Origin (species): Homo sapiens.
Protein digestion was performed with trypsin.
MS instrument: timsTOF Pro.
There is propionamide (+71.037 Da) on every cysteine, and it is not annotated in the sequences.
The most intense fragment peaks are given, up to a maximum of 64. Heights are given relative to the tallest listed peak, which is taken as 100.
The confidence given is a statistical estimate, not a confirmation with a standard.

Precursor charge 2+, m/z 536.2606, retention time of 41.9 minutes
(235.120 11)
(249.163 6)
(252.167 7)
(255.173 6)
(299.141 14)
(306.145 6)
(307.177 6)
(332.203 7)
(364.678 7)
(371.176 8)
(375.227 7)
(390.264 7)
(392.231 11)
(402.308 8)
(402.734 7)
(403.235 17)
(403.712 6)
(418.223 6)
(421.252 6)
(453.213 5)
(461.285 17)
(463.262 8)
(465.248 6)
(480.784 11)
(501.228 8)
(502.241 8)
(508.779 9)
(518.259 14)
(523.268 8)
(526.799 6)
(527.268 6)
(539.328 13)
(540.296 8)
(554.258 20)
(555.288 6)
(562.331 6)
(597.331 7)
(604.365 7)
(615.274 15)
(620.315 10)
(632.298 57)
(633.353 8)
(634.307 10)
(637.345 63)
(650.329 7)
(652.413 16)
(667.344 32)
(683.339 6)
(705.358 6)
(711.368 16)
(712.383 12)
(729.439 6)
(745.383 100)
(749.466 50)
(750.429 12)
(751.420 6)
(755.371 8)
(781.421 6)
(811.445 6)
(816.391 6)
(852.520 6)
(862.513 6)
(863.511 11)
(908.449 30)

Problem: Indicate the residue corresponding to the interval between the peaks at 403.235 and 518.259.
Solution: Taking the difference yields 115.024, in agreement with aspartate (D), residue mass 115.027.

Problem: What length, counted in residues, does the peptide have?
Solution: It has 8 residues.

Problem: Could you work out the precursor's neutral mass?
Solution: Subtract 1.00728 from the m/z and multiply the result by 2: 1070.507 Da.

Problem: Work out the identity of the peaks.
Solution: {"403.235": "y(3)", "518.259": "y(4)", "632.298": "y(5)", "745.383": "y(6)", "908.449": "y(7)", "554.258": "b(4)", "501.228": "y(4)-NH3", "615.274": "y(5)-NH3", "364.678": "y(6)-NH3++", "299.141": "a(2)"}

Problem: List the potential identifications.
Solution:
#1 YYLNDLDR (prob. 99%)

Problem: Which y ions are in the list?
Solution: y3, y4, y5, y6 and y7.

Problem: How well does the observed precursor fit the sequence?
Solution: Taking 536.2589 as the calculated m/z, the error equals +3.1 ppm.

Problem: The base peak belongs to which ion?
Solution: The ion y(6) gives the peak at m/z 745.383; it corresponds to the last 6 residues (LNDLDR), charge 1+.

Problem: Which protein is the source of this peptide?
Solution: Guanine nucleotide-binding protein G(i) subunit alpha-3 (GNAI3, P08754), residues 154 to 161; number of other genes with the same peptide: 3.